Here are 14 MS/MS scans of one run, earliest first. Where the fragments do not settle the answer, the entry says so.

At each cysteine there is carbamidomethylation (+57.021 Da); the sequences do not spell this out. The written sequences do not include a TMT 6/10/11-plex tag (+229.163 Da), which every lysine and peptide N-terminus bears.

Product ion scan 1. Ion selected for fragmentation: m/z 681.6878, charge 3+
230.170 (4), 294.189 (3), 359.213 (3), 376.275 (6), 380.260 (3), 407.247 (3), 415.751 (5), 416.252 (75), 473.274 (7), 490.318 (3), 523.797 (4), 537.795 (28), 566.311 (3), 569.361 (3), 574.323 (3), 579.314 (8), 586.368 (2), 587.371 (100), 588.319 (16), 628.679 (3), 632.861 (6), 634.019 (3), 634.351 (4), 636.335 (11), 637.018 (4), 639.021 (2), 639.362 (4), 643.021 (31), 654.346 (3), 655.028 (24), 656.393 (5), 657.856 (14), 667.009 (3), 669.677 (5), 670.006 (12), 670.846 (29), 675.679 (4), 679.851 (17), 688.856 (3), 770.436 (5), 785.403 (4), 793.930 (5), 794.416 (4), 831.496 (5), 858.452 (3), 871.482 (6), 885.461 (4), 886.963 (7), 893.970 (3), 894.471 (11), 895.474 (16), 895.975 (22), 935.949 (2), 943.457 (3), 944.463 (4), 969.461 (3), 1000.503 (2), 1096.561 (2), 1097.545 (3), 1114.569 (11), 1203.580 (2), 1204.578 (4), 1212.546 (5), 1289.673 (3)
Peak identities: 376.275 = y1 +K, 490.318 = y2 +N, 587.371 = y3 +P, 294.189 = y3++, 969.461 = y6 +TNS[Phospho], 1212.546 = y8 +NE, 359.213 = b1 +E, 831.496 = b3 +KN[Deamidated], 416.252 = b3++, 473.274 = b4++ +N, 537.795 = b5++ +E, 588.319 = b6++ +T, 1289.673 = b7 +N, 569.361 = y3-H2O, 656.393 = y4-H3PO4, 770.436 = y5-H3PO4, 871.482 = y6-H3PO4, 1114.569 = y8-H3PO4, 793.930 = y10-H3PO4++, 407.247 = b3-H2O++, 579.314 = b6-H2O++, 636.335 = b7-H2O++, 679.851 = b8-H3PO4++, 785.403 = b10-H3PO4++, 675.679 = prec-H2O+++, 230.170 = intact tag
Leading candidate: EKN[Deamidated]NETNS[Phospho]PNK - very likely, 90%
Monoisotopic mass: 2042.0290 Da; Protein match: Heat shock protein 110 (PF3D7_0708800, Q8IC01)

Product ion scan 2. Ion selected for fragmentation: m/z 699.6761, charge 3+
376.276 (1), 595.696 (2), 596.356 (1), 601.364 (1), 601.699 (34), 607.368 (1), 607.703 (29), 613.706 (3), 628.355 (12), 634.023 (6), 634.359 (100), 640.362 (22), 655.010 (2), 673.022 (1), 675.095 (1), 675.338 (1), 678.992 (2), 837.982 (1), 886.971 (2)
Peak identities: 376.276 = y1 +K
Leading candidate: S[Phospho]KLS[Phospho]RNYSS[Phospho]K - long shot, 10%; or S[Phospho]KLSRNYS[Phospho]S[Phospho]K - long shot, 10%; or SKLS[Phospho]RNYS[Phospho]S[Phospho]K - long shot, 10%; or S[Phospho]KLS[Phospho]RNYS[Phospho]SK - long shot, 10%; or another sequence or form - toss-up, 60%
Localization is not certain.

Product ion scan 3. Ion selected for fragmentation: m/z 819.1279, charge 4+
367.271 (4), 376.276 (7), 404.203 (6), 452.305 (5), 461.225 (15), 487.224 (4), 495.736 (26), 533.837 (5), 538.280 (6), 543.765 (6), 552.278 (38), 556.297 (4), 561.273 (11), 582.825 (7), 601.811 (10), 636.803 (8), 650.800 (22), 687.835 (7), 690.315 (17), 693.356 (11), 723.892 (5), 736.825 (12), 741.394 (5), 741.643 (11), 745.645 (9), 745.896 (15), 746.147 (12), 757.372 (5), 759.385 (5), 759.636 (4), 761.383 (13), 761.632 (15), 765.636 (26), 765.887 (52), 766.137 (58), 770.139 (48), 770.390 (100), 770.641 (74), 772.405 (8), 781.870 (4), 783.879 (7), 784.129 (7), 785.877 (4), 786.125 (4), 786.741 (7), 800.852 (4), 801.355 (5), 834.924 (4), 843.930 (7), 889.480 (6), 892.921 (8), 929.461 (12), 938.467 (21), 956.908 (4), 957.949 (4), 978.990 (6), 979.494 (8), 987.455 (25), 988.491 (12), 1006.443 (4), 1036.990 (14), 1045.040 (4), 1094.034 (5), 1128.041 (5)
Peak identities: 376.276 = y1 +K, 367.271 = y2++ +K, 582.825 = y5++ +YTS[Phospho], 987.455 = y12++, 1036.990 = y13++ +V, 556.297 = b2 +YY, 693.356 = b3 +H, 404.203 = b4++ +N, 461.225 = b5++ +N, 650.800 = b8++ +S[Phospho]IV, 736.825 = b10++ +GD, 800.852 = b11++ +Q, 452.305 = y4-H3PO4++, 533.837 = y5-H3PO4++, 723.892 = y8-H3PO4++, 892.921 = y10-NH3++, 938.467 = y12-H3PO4++, 1128.041 = y15-H3PO4++, 495.736 = b6-H3PO4++, 552.278 = b7-H3PO4++, 601.811 = b8-H3PO4++, 687.835 = b10-H3PO4++, 956.908 = b14-H3PO4++, 1006.443 = b15-H3PO4++, 801.355 = b11++ iso1
Leading candidate: YYHNNS[Phospho]IVGDQENS[Phospho]VYTS[Phospho]KK - toss-up, 60%; or YYHNNS[Phospho]IVGDQENS[Phospho]VYT[Phospho]SKK - long shot, 35%
Localization is not certain.
Protein match: Uncharacterized protein (PF3D7_1227700, Q8I5E1)

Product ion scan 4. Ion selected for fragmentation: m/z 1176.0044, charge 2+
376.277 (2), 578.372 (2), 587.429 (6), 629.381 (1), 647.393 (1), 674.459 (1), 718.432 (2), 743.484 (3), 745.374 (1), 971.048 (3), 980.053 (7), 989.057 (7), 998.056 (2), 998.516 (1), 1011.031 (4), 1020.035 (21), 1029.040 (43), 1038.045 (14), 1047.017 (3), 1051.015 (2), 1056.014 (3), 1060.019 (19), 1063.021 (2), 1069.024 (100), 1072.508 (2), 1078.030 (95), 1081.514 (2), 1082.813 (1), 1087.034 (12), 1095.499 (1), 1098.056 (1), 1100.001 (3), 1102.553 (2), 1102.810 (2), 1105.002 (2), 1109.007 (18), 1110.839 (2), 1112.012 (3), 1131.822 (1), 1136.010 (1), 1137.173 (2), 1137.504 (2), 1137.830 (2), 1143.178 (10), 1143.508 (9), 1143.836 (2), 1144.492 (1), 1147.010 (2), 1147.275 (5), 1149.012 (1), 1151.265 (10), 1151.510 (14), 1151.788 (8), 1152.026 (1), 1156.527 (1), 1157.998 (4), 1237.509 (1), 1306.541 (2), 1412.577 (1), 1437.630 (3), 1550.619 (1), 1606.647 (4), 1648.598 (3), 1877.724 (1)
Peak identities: 376.277 = y1 +K, 578.372 = y3 +TT, 745.374 = y4 +S[Phospho], 587.429 = b1 +K, 674.459 = b2 +S, 1606.647 = b9, 647.393 = y4-H3PO4, 718.432 = y5-H3PO4, 998.516 = y7-H3PO4, 1412.577 = y10-H3PO4, 743.484 = b3-H3PO4, 1237.509 = b6-H2O, 1437.630 = b8-H3PO4
Leading candidate: KSS[Phospho]S[Phospho]CSS[Phospho]LAS[Phospho]TTK - long shot, 30%; or KSS[Phospho]SCS[Phospho]S[Phospho]LAS[Phospho]TTK - long shot, 30%; or KSS[Phospho]S[Phospho]CS[Phospho]SLAS[Phospho]TTK - long shot, 20%; or another sequence or form - long shot, 20%
Localization is not certain.

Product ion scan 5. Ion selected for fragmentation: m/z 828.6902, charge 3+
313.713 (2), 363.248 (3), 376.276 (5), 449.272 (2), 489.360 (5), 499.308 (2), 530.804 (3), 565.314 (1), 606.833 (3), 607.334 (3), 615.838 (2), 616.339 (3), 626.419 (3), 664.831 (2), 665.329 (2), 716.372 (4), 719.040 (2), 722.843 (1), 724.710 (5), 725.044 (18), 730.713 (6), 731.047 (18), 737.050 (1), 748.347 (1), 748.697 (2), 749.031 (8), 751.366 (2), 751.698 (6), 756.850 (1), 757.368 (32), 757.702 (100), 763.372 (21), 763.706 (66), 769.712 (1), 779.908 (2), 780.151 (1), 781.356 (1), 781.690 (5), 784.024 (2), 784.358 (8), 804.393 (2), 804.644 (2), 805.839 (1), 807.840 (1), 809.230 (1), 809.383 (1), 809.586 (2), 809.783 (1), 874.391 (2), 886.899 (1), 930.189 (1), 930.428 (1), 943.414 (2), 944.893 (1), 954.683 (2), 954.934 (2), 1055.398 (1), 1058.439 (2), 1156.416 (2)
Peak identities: 376.276 = y1 +K, 489.360 = y2 +L, 626.419 = y3 +H, 313.713 = y3++, 363.248 = y4++ +V, 449.272 = y6++ +GD, 530.804 = y7++ +Y, 664.831 = y9++ +TS[Phospho], 805.839 = y11++ +S[Phospho]D, 874.391 = b5, 1156.416 = b7 +S[Phospho]D, 565.314 = y8-H3PO4++, 615.838 = y9-H3PO4++, 756.850 = y11-H3PO4++, 499.308 = b3-H3PO4, 943.414 = b6-H3PO4, 1058.439 = b7-H3PO4, 616.339 = y9-H3PO4++ iso1, 665.329 = y9++ iso1
Leading candidate: SLS[Phospho]NYS[Phospho]DTS[Phospho]YGDVHLK - toss-up, 60%; or S[Phospho]LSNYS[Phospho]DTS[Phospho]YGDVHLK - long shot, 20%; or another sequence or form - long shot, 20%
Localization is not certain.

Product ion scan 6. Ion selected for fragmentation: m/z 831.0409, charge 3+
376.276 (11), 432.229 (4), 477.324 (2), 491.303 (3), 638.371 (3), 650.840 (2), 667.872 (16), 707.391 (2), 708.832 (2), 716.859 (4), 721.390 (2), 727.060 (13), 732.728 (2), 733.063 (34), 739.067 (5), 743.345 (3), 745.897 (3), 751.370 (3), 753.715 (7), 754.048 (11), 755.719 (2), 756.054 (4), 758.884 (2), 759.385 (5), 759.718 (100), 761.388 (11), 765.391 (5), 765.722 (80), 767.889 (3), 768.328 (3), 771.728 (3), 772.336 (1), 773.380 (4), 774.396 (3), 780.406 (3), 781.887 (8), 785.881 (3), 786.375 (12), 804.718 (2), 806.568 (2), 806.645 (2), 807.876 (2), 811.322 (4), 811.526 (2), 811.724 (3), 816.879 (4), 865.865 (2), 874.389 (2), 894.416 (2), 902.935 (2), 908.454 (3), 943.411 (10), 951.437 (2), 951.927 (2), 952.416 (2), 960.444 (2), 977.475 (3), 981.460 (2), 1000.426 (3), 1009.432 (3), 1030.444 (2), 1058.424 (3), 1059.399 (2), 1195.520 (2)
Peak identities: 376.276 = y1 +K, 491.303 = y2 +D, 638.371 = y3 +F, 1059.399 = y6 +S[Phospho]SS[Phospho], 708.832 = y7++ +K, 865.865 = y9++ +FS[Phospho], 1030.444 = y12++ +LTD, 432.229 = b2 +SD, 761.388 = b5 +LTD, 908.454 = b6 +F, 716.859 = b8++ +S[Phospho]K, 1058.424 = b13++, 707.391 = y4-H3PO4, 874.389 = y5-H2O, 743.345 = y8-H3PO4++, 816.879 = y9-H3PO4++, 981.460 = y12-H3PO4++, 977.475 = b7-H3PO4, 667.872 = b8-H3PO4++, 751.370 = b9-H3PO4++, 951.927 = b12-H3PO4++, 1009.432 = b13-H3PO4++
Leading candidate: SDLTDFS[Phospho]KS[Phospho]SS[Phospho]FDK - toss-up, 55%; or SDLTDFS[Phospho]KSS[Phospho]S[Phospho]FDK - long shot, 30%; or SDLTDFS[Phospho]KS[Phospho]S[Phospho]SFDK - long shot, 15%
Localization is not certain.

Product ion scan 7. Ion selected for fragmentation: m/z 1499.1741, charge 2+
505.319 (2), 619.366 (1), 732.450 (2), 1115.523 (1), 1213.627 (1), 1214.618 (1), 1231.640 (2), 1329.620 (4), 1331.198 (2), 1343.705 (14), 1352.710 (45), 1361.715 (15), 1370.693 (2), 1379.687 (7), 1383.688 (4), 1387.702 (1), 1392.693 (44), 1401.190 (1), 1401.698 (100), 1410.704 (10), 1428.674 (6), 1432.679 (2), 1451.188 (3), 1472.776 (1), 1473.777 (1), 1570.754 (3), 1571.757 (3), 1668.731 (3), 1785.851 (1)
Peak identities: 505.319 = y2 +EK, 1668.731 = y9, 619.366 = b3 +EFI, 732.450 = b4 +I, 1115.523 = b7 +TS[Phospho]D, 1329.620 = b9 +VD, 1570.754 = y9-H3PO4, 1231.640 = b9-H3PO4, 1571.757 = y9-H3PO4 iso1
Leading candidate: EFIITS[Phospho]DVDS[Phospho]NEKS[Phospho]NDEK - toss-up, 50%; or EFIIT[Phospho]SDVDS[Phospho]NEKS[Phospho]NDEK - toss-up, 40%
Localization is not certain.
Protein match: Uncharacterized protein (PF3D7_1014900, Q8IJP6)

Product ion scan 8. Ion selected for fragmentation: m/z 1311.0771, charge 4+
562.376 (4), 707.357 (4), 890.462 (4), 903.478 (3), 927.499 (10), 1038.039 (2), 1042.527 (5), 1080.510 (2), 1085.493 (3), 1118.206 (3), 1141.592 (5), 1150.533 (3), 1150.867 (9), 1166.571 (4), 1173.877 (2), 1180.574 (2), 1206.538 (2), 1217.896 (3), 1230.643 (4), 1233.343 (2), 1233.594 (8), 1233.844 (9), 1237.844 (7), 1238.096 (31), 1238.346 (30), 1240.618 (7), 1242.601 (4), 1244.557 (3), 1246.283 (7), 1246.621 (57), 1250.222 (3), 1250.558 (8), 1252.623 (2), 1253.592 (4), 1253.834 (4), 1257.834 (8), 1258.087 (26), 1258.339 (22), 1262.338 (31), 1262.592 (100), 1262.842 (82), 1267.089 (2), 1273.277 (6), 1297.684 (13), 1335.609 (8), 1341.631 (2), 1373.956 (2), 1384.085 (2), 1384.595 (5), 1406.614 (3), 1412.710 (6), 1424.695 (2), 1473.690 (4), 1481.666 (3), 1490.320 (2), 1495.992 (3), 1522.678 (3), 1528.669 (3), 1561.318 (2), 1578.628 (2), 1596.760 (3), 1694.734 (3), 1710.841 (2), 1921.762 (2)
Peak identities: 562.376 = y3 +VSK, 927.499 = y6 +SYD, 1042.527 = y7 +D, 1141.592 = y8 +V, 1297.684 = y10 +GV, 1412.710 = y11 +D, 1694.734 = y13 +S[Phospho]D, 707.357 = b4, 1578.628 = b11, 1921.762 = b14 +EVD, 1384.085 = b19++, 1596.760 = y13-H3PO4, 903.478 = b6-H2O, 1384.595 = b19++ iso1
Leading candidate: FNTDLTES[Phospho]DMDEVDEDEKDEKT[Phospho]IS[Phospho]DDGVVDSYDVSK - toss-up, 45%; or FNTDLT[Phospho]ESDMDEVDEDEKDEKT[Phospho]IS[Phospho]DDGVVDSYDVSK - long shot, 35%; or another sequence or form - long shot, 20%
Localization is not certain.

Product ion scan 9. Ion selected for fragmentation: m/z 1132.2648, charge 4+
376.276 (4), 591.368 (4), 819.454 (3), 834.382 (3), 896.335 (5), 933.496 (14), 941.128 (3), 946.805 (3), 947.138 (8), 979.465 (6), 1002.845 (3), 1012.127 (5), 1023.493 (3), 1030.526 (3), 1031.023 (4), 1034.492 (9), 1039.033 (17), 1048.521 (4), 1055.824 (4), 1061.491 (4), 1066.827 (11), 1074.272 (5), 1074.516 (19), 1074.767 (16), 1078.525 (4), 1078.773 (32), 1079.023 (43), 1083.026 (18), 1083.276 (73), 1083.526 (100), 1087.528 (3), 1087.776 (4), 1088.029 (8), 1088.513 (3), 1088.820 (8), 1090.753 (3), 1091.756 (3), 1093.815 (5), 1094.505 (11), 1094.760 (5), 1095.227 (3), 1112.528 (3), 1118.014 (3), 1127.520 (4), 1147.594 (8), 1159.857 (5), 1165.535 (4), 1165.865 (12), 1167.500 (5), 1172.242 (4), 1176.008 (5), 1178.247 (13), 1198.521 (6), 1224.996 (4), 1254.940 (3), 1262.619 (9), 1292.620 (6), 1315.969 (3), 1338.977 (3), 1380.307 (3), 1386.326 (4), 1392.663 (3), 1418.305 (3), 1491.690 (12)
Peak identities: 376.276 = y1 +K, 591.368 = y3 +TN, 819.454 = y5 +NN, 933.496 = y6 +N, 1048.521 = y7 +D, 1147.594 = y8 +V, 1262.619 = y9 +D, 1491.690 = y11 +ND, 1039.033 = y14++ +KLD, 1224.996 = b18++, 1012.127 = b21+++ +KLD, 1088.029 = y15-NH3++, 896.335 = b6-H3PO4, 1176.008 = b18-H3PO4++, 1127.520 = prec-H2O++++
Leading candidate: SS[Phospho]S[Phospho]NNDYSFESTIRNEIDKLDNDDVDNNNTNK via the M+1 peak - long shot, 15%; or SSSNNDYS[Phospho]FES[Phospho]TIRNEIDKLDNDDVDNNNTNK via the M+1 peak - long shot, 15%; or S[Phospho]S[Phospho]SNNDYSFESTIRNEIDKLDNDDVDNNNTNK via the M+1 peak - long shot, 10%; or S[Phospho]SS[Phospho]NNDYSFESTIRNEIDKLDNDDVDNNNTNK via the M+1 peak - long shot, 10%; or another sequence or form - toss-up, 50%
Localization is not certain.

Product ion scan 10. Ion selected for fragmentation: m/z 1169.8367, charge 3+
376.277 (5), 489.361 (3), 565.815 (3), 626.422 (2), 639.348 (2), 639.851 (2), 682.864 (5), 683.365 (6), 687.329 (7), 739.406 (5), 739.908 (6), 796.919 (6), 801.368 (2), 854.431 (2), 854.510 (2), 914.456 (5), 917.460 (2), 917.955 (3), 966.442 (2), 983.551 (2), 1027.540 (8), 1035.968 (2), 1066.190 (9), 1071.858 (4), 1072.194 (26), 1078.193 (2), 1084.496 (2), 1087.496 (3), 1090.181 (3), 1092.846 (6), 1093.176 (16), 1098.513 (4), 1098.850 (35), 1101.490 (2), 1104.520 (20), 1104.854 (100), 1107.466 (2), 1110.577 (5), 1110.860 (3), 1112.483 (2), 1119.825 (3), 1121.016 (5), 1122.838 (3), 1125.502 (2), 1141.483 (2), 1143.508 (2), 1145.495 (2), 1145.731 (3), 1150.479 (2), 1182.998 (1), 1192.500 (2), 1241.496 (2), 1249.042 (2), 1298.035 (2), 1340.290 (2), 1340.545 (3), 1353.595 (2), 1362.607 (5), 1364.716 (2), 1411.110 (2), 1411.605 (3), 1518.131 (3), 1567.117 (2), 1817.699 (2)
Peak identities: 376.277 = y1 +K, 489.361 = y2 +I, 626.422 = y3 +H, 854.510 = y5 +NN, 983.551 = y6 +E, 565.815 = y7++ +F, 639.348 = y8++ +F, 1364.716 = y9 +S, 682.864 = y9++, 739.406 = y10++ +I, 796.919 = y11++ +D, 854.431 = y12++ +D, 966.442 = y14++ +GS[Phospho], 1150.479 = y17++ +SNS[Phospho], 687.329 = b4, 801.368 = b5 +N, 914.456 = b6 +I, 1027.540 = b7 +L, 917.460 = y14-H3PO4++, 1101.490 = y17-H3PO4++, 1141.483 = y17-H2O++, 1110.577 = b8-H3PO4, 1817.699 = b14-H3PO4, 639.851 = y8++ iso1, 683.365 = y9++ iso1, 739.908 = y10++ iso1, 917.955 = y14-H3PO4++ iso1
Leading candidate: NNNDNILT[Phospho]SNS[Phospho]GS[Phospho]DDISFFENNHIK - toss-up, 55%; or NNNDNILT[Phospho]S[Phospho]NSGS[Phospho]DDISFFENNHIK - toss-up, 40%
Localization is not certain.
Protein match: RNA-binding protein 25, putative (PF3D7_0610200, C6KSU9)

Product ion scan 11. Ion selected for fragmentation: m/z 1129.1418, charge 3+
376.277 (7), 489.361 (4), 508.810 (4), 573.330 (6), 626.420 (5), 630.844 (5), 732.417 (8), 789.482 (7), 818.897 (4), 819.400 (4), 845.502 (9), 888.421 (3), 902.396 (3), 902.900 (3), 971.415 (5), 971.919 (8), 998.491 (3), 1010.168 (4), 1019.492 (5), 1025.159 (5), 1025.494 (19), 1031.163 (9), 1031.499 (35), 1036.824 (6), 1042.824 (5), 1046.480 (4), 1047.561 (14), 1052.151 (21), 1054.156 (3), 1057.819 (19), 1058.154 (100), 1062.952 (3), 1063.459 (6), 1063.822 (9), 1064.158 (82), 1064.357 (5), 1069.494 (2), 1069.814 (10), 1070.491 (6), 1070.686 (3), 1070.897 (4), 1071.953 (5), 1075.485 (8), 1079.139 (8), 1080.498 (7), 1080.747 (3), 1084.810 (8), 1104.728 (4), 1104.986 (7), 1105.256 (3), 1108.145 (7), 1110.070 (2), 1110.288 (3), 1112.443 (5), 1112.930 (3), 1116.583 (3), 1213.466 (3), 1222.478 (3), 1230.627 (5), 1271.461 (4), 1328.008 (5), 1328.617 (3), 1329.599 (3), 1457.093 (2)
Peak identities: 376.277 = y1 +K, 489.361 = y2 +L, 626.420 = y3 +H, 789.482 = y4 +Y, 508.810 = y6++ +NI, 573.330 = y7++ +E, 630.844 = y8++ +D, 818.897 = y11++ +TCD, 902.396 = y12++ +S[Phospho], 732.417 = b4, 845.502 = b5 +L, 1047.561 = b7 +SD, 1116.583 = b8-H3PO4, 1230.627 = b9-H3PO4, 819.400 = y11++ iso1, 902.900 = y12++ iso1
Leading candidate: EM[Oxidation]LLLSDS[Phospho]NSS[Phospho]S[Phospho]TCDDENIYHLK - toss-up, 40%; or EM[Oxidation]LLLSDS[Phospho]NS[Phospho]SS[Phospho]TCDDENIYHLK - long shot, 25%; or EM[Oxidation]LLLSDSNS[Phospho]S[Phospho]S[Phospho]TCDDENIYHLK - long shot, 15%; or EM[Oxidation]LLLSDS[Phospho]NS[Phospho]S[Phospho]STCDDENIYHLK - long shot, 5%; or another sequence or form - long shot, 15%
Localization is not certain.
Protein match: Autophagy-related protein 23, putative (PF3D7_1126700, Q8II97)

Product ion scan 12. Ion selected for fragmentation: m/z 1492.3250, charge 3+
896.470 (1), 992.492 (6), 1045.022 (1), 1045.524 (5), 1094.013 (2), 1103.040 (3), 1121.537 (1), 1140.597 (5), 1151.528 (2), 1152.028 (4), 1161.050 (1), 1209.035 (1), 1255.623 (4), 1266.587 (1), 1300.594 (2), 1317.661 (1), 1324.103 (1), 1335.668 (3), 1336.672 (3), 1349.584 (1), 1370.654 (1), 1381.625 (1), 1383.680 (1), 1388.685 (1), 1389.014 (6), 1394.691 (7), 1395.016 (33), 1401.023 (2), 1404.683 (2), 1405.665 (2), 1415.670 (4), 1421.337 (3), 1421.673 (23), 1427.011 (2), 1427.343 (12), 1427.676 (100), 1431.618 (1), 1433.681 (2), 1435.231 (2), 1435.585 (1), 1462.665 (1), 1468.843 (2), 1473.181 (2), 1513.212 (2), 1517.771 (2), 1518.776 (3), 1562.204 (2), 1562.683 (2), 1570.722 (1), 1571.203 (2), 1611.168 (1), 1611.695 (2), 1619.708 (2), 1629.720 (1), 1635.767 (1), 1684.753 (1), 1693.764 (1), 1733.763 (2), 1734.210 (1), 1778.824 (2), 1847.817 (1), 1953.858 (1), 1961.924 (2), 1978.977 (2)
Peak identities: 896.470 = y5, 1140.597 = y7 +ML, 1255.623 = y8 +D, 1370.654 = y9 +D, 1094.013 = y13++, 1151.528 = y14++ +D, 1209.035 = y15++ +D, 992.492 = b6, 1121.537 = b7 +E, 1335.668 = b9 +TL, 1778.824 = b12 +S[Phospho]IY, 1045.022 = y13-H3PO4++, 1381.625 = y18-H3PO4++, 1953.858 = y27-H3PO4++, 1317.661 = b9-H2O, 1404.683 = b10-H3PO4, 1517.771 = b11-H3PO4, 1336.672 = b9 iso1, 1518.776 = b11-H3PO4 iso1
Leading candidate: IQNEYDETLS[Phospho]IYS[Phospho]IDDKYS[Phospho]EDDMLNNYEK - likely, 70%; or IQNEYDET[Phospho]LSIYS[Phospho]IDDKYS[Phospho]EDDMLNNYEK - long shot, 5%; or another sequence or form - long shot, 25%
Localization is not certain.

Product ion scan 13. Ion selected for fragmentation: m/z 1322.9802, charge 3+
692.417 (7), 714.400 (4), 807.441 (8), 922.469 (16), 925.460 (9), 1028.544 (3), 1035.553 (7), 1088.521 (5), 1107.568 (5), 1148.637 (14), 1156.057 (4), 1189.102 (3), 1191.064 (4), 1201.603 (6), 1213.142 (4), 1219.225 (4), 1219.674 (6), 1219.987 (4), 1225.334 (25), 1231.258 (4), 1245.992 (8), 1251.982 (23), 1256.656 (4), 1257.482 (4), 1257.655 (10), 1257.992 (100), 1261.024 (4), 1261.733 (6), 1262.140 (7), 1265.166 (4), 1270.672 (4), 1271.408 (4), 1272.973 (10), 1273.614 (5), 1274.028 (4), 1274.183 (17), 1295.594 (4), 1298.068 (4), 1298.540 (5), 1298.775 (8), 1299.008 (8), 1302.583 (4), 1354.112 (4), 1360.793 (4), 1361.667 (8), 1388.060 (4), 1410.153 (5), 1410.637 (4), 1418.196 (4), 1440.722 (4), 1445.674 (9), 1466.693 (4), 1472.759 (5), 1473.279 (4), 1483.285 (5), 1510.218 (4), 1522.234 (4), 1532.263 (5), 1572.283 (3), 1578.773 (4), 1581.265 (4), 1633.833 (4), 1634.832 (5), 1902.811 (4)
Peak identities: 692.417 = y4, 807.441 = y5 +D, 922.469 = y6 +D, 1035.553 = y7 +I, 1148.637 = y8 +L, 1261.733 = y9 +I, 1360.793 = y10 +V, 1634.832 = y23++, 925.460 = b6, 1088.521 = b7 +Y, 1201.603 = b8 +I, 1445.674 = b10 +ED, 1156.057 = b15++, 1410.153 = b19++, 1466.693 = b20++ +L, 1472.759 = y21-H3PO4++, 714.400 = b5-H3PO4
Leading candidate: S[Phospho]TNSIIYIEDNNS[Phospho]LKS[Phospho]EVILIDDTQSK - toss-up, 40%; or STNS[Phospho]IIYIEDNNS[Phospho]LKS[Phospho]EVILIDDTQSK - toss-up, 40%; or ST[Phospho]NSIIYIEDNNS[Phospho]LKS[Phospho]EVILIDDTQSK - long shot, 15%
Localization is not certain.
Protein match: Telomere repeat-binding zinc finger protein (PF3D7_1209300, Q7KQK4)

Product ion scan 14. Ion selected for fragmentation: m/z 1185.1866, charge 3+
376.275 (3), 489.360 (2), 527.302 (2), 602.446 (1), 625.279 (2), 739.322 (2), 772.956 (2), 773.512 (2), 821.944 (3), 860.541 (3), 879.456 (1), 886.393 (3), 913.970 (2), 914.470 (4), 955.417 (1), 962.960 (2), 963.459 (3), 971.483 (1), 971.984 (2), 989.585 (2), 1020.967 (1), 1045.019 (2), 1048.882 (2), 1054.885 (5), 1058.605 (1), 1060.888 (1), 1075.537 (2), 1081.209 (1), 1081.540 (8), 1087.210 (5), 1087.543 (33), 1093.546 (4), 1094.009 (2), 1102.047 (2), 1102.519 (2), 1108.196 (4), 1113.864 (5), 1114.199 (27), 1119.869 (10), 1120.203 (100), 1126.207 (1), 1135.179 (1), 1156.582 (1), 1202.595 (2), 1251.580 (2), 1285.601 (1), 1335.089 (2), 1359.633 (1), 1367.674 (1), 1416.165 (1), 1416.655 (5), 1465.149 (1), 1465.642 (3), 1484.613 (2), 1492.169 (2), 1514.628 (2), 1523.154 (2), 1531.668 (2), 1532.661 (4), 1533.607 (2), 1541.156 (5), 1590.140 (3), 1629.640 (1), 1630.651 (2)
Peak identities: 376.275 = y1 +K, 489.360 = y2 +I, 602.446 = y3 +I, 773.512 = y5 +GN, 860.541 = y6 +S, 989.585 = y7 +E, 1156.582 = y8 +S[Phospho], 821.944 = y10++ +KE, 879.456 = y11++ +D, 962.960 = y12++ +S[Phospho], 1094.009 = y14++ +FD, 1465.149 = y20++, 625.279 = b3 +S[Phospho]LD, 739.322 = b4 +N, 886.393 = b5 +F, 1514.628 = b10, 1629.640 = b11 +D, 1058.605 = y8-H3PO4, 772.956 = y10-H3PO4++, 913.970 = y12-H3PO4++, 971.483 = y13-H3PO4++, 1045.019 = y14-H3PO4++, 1416.165 = y20-H3PO4++, 527.302 = b3-H3PO4, 955.417 = b6-H3PO4, 1416.655 = b10-H3PO4, 1531.668 = b11-H3PO4, 914.470 = y12-H3PO4++ iso1, 963.459 = y12++ iso1, 971.984 = y13-H3PO4++ iso1, 1465.642 = y20++ iso1, 1630.651 = b11 iso1
Leading candidate: S[Phospho]LDNFS[Phospho]SNLFDS[Phospho]DKES[Phospho]ESGNIIK - likely, 70%; or S[Phospho]LDNFSS[Phospho]NLFDS[Phospho]DKES[Phospho]ESGNIIK - long shot, 25%
Localization is not certain.
Protein match: Flap endonuclease 1 (FEN1, Q7K734)

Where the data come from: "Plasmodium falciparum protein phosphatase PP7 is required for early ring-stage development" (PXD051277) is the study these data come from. The material is from Plasmodium falciparum 3D7. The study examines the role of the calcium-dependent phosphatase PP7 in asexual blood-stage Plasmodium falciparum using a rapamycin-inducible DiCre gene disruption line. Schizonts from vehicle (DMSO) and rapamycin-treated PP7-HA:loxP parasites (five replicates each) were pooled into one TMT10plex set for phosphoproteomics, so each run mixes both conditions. Sample conditions: strain: 3D7 DiCre PP7-HA:loxP; material: schizonts (saponin-lysed parasite pellet); medium: RPMI 1640 with Albumax II in human erythrocytes; extract: SMOAC phosphopeptide enrichment, basic reversed-phase fractionation; tmt channels: vehicle (DMSO) vs rapamycin-induced PP7 disruption, 5 each; fraction: fraction 4. Digested with trypsin. Fragmentation: CID; instrument: Orbitrap Eclipse.